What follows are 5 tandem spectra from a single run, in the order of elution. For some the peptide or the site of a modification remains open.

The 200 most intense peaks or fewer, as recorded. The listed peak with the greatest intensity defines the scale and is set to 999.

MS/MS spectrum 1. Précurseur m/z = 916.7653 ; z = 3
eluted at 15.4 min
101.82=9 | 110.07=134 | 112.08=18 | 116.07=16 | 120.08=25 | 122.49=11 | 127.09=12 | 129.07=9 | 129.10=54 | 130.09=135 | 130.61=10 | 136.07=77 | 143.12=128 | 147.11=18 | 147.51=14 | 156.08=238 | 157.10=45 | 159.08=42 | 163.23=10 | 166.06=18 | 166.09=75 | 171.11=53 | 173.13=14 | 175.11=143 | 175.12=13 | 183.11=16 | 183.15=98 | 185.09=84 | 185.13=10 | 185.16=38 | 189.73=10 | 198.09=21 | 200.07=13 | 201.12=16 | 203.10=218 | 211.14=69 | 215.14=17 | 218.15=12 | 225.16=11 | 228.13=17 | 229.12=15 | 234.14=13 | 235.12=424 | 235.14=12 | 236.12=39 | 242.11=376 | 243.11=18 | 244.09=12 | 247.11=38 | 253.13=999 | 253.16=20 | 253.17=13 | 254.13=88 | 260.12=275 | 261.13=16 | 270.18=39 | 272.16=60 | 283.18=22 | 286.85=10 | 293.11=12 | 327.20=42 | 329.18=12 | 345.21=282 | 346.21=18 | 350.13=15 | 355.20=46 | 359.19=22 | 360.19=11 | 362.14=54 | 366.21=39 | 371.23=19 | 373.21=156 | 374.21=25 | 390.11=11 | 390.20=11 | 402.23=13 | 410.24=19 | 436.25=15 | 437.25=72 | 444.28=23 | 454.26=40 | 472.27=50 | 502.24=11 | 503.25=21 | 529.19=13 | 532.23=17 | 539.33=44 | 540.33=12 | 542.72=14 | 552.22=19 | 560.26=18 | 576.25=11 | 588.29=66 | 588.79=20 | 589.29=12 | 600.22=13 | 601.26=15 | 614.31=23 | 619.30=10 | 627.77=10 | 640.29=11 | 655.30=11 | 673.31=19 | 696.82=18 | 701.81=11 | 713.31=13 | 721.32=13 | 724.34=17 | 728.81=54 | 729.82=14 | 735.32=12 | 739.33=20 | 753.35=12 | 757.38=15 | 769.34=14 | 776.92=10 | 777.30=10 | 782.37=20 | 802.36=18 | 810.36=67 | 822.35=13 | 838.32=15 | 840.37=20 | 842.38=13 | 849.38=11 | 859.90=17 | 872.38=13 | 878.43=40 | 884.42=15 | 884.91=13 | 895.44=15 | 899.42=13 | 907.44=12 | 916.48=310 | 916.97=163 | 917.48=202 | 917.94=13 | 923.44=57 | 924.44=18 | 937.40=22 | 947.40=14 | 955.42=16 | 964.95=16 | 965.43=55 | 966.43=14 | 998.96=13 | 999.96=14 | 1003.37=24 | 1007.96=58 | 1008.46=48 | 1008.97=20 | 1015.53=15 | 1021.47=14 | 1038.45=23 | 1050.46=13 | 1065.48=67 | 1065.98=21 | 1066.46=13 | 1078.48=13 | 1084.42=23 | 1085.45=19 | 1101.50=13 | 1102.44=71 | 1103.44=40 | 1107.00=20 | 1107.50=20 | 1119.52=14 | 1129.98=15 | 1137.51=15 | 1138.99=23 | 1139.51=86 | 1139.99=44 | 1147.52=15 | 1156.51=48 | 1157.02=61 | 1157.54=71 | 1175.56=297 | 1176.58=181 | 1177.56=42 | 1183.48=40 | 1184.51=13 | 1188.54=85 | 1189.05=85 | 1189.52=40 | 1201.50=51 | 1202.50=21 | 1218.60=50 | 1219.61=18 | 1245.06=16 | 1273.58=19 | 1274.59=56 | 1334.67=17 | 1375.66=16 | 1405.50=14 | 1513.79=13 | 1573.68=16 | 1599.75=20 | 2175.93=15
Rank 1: TTGIVM[Oxidation]DSGDGVSHTVPIYEGYSLPH
ID confidence: 99%
Annotation: 156.08: y1; 253.13: y2; 366.21: y3; 802.36: y7; 965.43: y8; 1175.56: y10; 588.29: y10^2; 1375.66: y12; 1599.75: y14; 878.43: y16^2; 1007.96: y19^2; 1065.48: y20^2; 1138.99: y21^2; 1188.54: y22^2; 1245.06: y23^2; 1273.58: y24^2; 203.10: b2; 260.12: b3; 373.21: b4; 472.27: b5; 619.30: b6; 1573.68: b16; 235.12: y2-H2O; 947.40: y8-H2O; 1157.54: y10-H2O; 998.96: y19-H2O^2; 1107.00: y21-CH4SO^2; 1129.98: y21-H2O^2; 185.09: b2-H2O; 242.11: b3-H2O; 355.20: b4-H2O; 454.26: b5-H2O; 728.81: b15-H2O^2; 964.95: b19-H2O^2; 1139.51: b22-H2O^2; 175.11: a2; 345.21: a4; 444.28: a5; 129.10: GV-CO internal; 143.12: GI-CO internal; 157.10: GV internal; 159.08: TG internal; 171.11: GI internal; 173.13: TV-CO internal; 183.11: TV-H2O internal; 183.15: PI-CO internal; 201.12: TV internal; 211.14: PI internal; 247.11: VM[Oxidation] internal; 270.18: GIV internal; 272.16: TGI internal; 293.11: YE internal; 350.13: YEG internal; 360.19: IVM[Oxidation] internal; 362.14: VM[Oxidation]D internal; 371.23: TGIV internal; 374.21: PIY internal; 503.25: PIYE internal; 560.26: PIYEG internal; 110.07: imm(H); 136.07: imm(Y); 236.12: y2-H2O M+1; 243.11: b3-H2O M+1; 254.13: y2 M+1; 261.13: b3 M+1; 588.79: y10^2 M+1; 589.29: y10^2 M+2; 966.43: y8 M+1; 1008.46: y19^2 M+1; 1065.98: y20^2 M+1; 1107.50: y21-CH4SO^2 M+1; 1176.58: y10 M+1; 1189.05: y22^2 M+1

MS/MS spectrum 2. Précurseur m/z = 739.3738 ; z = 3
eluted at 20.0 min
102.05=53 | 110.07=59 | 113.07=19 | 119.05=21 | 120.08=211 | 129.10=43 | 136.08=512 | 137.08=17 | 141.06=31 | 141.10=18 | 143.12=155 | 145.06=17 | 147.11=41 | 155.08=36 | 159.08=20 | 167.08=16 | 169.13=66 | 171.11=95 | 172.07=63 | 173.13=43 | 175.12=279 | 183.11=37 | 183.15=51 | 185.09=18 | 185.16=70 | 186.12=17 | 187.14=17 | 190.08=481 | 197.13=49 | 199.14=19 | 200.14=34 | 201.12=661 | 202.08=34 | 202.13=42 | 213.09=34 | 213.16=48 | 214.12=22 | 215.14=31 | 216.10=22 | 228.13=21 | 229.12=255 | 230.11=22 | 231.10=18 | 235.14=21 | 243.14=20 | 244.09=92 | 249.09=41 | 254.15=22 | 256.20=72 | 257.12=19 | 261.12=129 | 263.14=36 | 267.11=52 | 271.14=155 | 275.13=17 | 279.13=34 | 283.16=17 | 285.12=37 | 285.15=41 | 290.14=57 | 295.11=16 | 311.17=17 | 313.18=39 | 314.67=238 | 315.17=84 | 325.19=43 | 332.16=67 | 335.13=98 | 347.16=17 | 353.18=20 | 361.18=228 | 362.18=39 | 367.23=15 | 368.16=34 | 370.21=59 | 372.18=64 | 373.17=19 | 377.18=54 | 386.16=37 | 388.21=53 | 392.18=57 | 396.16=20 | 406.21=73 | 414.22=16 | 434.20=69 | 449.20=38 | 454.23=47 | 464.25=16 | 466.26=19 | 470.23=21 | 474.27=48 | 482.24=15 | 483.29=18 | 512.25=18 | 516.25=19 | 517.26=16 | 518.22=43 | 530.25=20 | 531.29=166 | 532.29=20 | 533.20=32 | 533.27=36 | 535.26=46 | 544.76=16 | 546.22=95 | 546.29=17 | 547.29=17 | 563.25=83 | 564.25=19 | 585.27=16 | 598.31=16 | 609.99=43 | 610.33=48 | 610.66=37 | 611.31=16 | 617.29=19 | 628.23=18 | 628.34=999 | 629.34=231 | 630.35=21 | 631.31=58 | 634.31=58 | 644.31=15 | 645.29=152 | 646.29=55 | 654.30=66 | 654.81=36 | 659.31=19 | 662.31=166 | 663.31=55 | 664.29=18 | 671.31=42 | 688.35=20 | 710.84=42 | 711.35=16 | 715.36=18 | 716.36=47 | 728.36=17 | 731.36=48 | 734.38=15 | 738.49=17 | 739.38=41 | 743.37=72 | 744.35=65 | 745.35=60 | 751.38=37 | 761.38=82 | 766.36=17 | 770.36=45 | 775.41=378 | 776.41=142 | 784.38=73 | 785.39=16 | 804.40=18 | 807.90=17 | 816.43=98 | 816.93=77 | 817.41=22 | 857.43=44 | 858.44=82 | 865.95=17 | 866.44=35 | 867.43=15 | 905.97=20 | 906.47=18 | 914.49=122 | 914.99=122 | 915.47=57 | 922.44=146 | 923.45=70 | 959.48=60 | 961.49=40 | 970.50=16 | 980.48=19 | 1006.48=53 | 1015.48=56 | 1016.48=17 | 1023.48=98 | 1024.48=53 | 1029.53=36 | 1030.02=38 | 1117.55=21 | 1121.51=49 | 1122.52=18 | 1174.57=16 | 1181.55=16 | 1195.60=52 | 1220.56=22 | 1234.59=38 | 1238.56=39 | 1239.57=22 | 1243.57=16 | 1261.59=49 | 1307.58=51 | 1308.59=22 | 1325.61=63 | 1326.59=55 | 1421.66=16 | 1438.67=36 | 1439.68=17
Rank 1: YLFGN[Deamidated]VILSGGSTMFPGIADR
ID confidence: 90%
Annotation: 175.12: y1; 290.14: y2; 361.18: y3; 474.27: y4; 531.29: y5; 628.34: y6; 314.67: y6^2; 775.41: y7; 388.21: y7^2; 761.38: y15^2; 611.31: y6-NH3; 406.21: b3-H2O; 202.08: SGG internal; 454.23: PGIAD internal; 120.08: imm(F); 136.08: imm(Y); 137.08: imm(Y) M+1; 315.17: y6^2 M+1; 532.29: y5 M+1; 629.34: y6 M+1; 630.35: y6 M+2; 776.41: y7 M+1

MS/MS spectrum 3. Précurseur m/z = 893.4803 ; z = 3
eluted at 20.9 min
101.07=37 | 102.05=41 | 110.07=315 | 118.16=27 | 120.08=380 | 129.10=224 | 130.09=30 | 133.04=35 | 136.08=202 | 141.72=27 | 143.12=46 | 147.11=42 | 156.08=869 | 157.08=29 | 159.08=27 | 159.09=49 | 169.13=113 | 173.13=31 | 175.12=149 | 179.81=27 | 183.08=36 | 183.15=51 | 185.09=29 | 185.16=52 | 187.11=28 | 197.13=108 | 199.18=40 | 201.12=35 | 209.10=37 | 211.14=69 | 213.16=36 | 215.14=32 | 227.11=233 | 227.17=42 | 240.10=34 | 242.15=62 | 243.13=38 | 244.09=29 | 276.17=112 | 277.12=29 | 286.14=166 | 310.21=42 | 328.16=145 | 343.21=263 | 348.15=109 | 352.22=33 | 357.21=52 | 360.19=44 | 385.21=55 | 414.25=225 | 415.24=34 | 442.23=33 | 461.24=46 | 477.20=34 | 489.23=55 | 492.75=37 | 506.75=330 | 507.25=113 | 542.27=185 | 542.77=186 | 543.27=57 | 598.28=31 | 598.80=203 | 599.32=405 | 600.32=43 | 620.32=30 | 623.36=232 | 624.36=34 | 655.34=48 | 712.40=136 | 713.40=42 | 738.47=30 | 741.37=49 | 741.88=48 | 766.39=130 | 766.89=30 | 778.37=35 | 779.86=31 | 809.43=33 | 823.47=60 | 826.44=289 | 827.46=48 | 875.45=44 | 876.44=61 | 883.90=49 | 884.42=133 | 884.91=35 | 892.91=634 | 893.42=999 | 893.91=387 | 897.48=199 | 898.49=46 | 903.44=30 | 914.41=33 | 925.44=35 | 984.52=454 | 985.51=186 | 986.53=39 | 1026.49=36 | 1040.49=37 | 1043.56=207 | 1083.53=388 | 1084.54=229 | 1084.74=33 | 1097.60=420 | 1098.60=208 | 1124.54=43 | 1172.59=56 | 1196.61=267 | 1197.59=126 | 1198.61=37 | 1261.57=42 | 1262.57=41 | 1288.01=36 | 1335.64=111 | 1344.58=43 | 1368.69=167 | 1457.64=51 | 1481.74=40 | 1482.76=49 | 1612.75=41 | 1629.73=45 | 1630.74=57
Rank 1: AGIKPSDVDEAIIGN[Deamidated]VISANLGQAPAR at M+1
ID confidence: 90%
Annotation: 175.12: y1; 343.21: y3; 414.25: y4; 599.32: y6; 712.40: y7; 826.44: y8; 897.48: y9; 984.52: y10; 1097.60: y11; 242.15: b3; 442.23: b9^2; 506.75: b10^2; 1083.53: b11; 542.27: b11^2; 1196.61: b12; 598.80: b12^2; 1481.74: b15; 741.37: b15^2; 809.43: y8-NH3; 101.07: a2; 286.14: IGN[Deamidated] internal; 385.21: IGN[Deamidated]V internal; 102.05: imm(E); 542.77: b11^2 M+1; 543.27: b11^2 M+2; 600.32: y6 M+1; 741.88: b15^2 M+1; 898.49: y9 M+1; 1084.54: b11 M+1; 1482.76: b15 M+1

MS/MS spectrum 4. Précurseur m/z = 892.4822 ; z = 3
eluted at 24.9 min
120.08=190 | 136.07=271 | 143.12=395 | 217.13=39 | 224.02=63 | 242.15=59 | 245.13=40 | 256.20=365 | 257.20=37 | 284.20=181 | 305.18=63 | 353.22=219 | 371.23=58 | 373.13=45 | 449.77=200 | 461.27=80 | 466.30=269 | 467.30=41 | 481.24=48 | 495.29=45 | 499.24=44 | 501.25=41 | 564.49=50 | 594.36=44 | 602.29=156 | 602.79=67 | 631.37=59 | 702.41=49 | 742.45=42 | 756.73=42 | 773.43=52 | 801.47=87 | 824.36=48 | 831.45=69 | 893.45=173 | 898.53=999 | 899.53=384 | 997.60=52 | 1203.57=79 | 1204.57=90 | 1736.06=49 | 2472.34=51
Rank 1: [Carbamidomethyl]-IISLFAEENELQYAVPGGLIGVGTK
ID confidence: 40%
Annotation: 305.18: y3; 461.27: y5; 801.47: y9; 898.53: y10; 449.77: y10^2; 997.60: y11; 284.20: b2; 371.23: b3; 631.37: b5; 702.41: b6; 831.45: b7; 1203.57: b10; 353.22: b3-H2O; 466.30: b4-H2O; 143.12: a1; 256.20: a2; 242.15: LQ internal; 373.13: EEN internal; 495.29: PGGLIG internal; 120.08: imm(F); 136.07: imm(Y); 257.20: a2 M+1; 467.30: b4-H2O M+1; 899.53: y10 M+1; 1204.57: b10 M+1

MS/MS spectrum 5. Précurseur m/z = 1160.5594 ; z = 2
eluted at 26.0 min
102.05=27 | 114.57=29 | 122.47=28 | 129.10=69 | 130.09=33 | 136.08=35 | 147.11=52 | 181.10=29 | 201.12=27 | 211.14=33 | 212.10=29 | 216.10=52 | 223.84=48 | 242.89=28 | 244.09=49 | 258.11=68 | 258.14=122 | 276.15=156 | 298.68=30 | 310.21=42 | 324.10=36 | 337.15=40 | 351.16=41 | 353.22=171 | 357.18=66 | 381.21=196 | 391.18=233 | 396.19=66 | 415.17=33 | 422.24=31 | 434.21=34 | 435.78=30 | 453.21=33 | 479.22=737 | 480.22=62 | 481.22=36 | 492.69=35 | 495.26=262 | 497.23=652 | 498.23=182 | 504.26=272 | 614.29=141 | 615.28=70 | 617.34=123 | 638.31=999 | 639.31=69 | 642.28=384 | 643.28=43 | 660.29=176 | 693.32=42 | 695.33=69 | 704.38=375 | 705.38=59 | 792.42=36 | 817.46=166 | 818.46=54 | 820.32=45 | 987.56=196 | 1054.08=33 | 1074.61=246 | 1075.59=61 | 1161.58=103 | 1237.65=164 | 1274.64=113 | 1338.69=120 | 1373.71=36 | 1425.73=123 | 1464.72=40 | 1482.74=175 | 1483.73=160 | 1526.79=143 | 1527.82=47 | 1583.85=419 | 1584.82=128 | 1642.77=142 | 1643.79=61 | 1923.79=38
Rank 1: QLGNTYC[Carbamidomethyl]GSTYSGLLSLLDEK at M+1
ID confidence: 65%
Runners-up: Q[Deamidated]LGNTYC[Carbamidomethyl]GSTYSGLLSLLDEK 25%; QLGN[Deamidated]TYC[Carbamidomethyl]GSTYSGLLSLLDEK 10%
A deamidated peptide is hard to tell from a heavier isotope of the unmodified one.
Annotation (first sequence): 147.11: y1; 276.15: y2; 391.18: y3; 504.26: y4; 617.34: y5; 704.38: y6; 817.46: y7; 987.56: y9; 1074.61: y10; 1237.65: y11; 1338.69: y12; 1425.73: y13; 1482.74: y14; 1642.77: y15; 129.10: y1-H2O; 130.09: y1-NH3; 258.14: y2-H2O; 1464.72: y14-H2O; 396.19: b4-NH3; 497.23: b5-NH3; 660.29: b6-NH3; 820.32: b7-NH3; 201.12: LS internal; 216.10: NT internal; 324.10: YC[Carbamidomethyl] internal; 102.05: imm(E); 136.08: imm(Y); 498.23: b5-NH3 M+1; 705.38: y6 M+1; 818.46: y7 M+1; 1483.73: y14 M+1; 1643.79: y15 M+1

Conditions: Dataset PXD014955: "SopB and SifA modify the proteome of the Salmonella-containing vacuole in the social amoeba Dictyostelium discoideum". The study's record names Dictyostelium discoideum and Salmonella enterica subsp. enterica serovar Typhimurium str. 14028S. Conditions of this sample: fraction: gel slice 6. Enzyme: trypsin. The instrument was Q Exactive, and the fragmentation method was HCD.